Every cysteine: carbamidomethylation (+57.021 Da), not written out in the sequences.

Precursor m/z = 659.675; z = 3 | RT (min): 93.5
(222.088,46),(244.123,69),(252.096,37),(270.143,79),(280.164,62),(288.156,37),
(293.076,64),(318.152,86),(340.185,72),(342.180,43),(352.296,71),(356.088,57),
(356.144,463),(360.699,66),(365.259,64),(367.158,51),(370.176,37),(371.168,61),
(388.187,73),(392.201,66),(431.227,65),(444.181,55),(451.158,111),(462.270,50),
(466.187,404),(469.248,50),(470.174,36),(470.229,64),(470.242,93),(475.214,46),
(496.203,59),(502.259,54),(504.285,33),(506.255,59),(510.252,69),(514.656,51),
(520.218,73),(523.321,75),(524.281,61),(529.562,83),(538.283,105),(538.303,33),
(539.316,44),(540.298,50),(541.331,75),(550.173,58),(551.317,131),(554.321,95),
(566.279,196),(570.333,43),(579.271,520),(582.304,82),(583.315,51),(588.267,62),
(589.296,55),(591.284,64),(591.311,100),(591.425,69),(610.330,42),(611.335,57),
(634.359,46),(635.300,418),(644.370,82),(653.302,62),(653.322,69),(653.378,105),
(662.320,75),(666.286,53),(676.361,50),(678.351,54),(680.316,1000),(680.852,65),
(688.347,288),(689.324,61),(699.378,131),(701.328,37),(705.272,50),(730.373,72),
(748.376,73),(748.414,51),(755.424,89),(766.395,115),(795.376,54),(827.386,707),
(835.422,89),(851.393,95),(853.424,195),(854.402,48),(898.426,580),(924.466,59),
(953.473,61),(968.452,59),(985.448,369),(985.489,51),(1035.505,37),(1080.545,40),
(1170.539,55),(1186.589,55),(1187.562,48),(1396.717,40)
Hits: {"LLPEEPLSLSAFTLCMR": "90%"}
Modified residues: only the fixed ones
Chemical formula: C88H145N21O26S2
Calculated mass: 1976.0111 Da
Explained intensity: 42%
Cleavages seen: 7 of 16
Protein: Pentraxin family member (LOC113042068, A0A0H4FPB4)
Location: 42-58
Labelled peaks: 270.143 is int(SLS-H2O); 288.156 is int(SLS); 340.185 is int(LPE); 356.144 is int(PEE); 466.187 is y(3); 566.279 is int(PEEPL); 579.271 is y(4); 582.304 is b(5); 680.316 is y(5); 827.386 is y(6); 898.426 is y(7); 985.448 is y(8)

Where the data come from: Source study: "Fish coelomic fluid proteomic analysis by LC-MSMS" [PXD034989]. Proteins were proteolysed with trypsin. Spectra from timsTOF Pro.